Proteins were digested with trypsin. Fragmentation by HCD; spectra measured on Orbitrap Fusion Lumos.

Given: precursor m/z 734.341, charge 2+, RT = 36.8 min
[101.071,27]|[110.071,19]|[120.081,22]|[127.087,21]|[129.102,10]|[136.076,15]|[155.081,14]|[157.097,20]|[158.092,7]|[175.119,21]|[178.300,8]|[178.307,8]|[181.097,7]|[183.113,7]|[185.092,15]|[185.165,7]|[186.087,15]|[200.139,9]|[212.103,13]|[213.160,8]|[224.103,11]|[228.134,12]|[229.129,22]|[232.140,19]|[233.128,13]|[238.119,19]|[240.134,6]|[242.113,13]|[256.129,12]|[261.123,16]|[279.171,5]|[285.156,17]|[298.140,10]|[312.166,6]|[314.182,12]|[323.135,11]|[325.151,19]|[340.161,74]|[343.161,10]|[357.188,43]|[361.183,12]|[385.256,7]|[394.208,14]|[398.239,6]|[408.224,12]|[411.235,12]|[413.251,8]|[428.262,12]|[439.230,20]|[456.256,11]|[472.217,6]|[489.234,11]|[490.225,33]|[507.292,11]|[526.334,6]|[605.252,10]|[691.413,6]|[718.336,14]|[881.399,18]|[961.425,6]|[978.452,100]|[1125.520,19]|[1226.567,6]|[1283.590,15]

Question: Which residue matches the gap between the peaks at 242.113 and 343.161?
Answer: Peak-to-peak difference 101.048; matches threonine (T), residue mass 101.048.

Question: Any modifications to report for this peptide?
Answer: None to report.

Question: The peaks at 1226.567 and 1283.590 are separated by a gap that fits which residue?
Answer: The gap comes to 57.023. The residue that fits is glycine (G), residue mass 57.021.

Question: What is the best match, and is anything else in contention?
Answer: SPGTFPYLDEEGR
Certainty: almost certain

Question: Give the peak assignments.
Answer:
y1 +R	175.119
y2 +G	232.140
y3 +E	361.183
y5 +DE	605.252
y6 +L	718.336
y7 +Y	881.399
y9 +FP	1125.520
y10 +T	1226.567
y11 +G	1283.590
b2 +SP	185.092
b3 +G	242.113
b4 +T	343.161
b5 +F	490.225
b9	978.452
y1-17	158.092
y8-17	961.425
b3-18	224.103
b4-18	325.151
b5-18	472.217
a2	157.097
internal PG-28	127.087
internal PG	155.081
internal PY-28	233.128
internal PGT-18	238.119
internal PGT	256.129
internal PY	261.123
internal PYLD	489.234
immonium F	120.081
immonium Y	136.076

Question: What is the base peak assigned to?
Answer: The ion observed at m/z 978.452 is b9. It represents the first 9 residues (SPGTFPYLD), charge 1+.